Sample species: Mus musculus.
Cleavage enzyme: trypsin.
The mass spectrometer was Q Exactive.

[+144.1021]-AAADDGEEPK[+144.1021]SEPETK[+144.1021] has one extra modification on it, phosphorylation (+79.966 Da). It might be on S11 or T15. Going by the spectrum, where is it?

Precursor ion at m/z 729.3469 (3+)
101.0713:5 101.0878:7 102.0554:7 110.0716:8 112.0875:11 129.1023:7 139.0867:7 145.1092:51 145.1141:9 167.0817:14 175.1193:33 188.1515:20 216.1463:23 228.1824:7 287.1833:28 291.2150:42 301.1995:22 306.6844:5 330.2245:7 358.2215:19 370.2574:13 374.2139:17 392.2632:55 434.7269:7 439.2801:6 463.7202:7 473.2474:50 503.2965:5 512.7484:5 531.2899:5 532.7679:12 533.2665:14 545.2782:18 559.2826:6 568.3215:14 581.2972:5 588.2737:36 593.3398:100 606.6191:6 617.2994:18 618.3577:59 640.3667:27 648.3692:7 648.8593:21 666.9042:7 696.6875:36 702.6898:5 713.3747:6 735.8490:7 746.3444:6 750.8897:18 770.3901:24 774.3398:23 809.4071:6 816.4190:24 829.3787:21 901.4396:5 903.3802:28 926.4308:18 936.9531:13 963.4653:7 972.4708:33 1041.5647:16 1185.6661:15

It sits on S11: [+144.1021]-AAADDGEEPK[+144.1021]S[+79.9663]EPETK[+144.1021]. The fragment evidence, y2 at 392.2632 and y4 at 618.3577, agrees with S11 but not with T15.

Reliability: high, 99%
Peak labels:
593.3398  y8-H3PO4^2
618.3577  y4
392.2632  y2
145.1092  cleaved tag
473.2474  b4
291.2150  y1
588.2737  b5
696.6875  precursor-H3PO4^3
903.3802  b8
287.1833  b2
816.4190  y6-H3PO4
216.1463  b1
774.3398  b7
188.1515  a1
358.2215  b3
750.8897  y11-H3PO4^2
1185.6661  y8-H3PO4
370.2574  internal PK[+144.1021]
936.9531  y15-H3PO4^2
102.0554  immonium E
330.2245  a3
735.8490  b12-H3PO4^2
746.3444  a7
901.4396  y14-H3PO4^2
503.2965  y3-H2O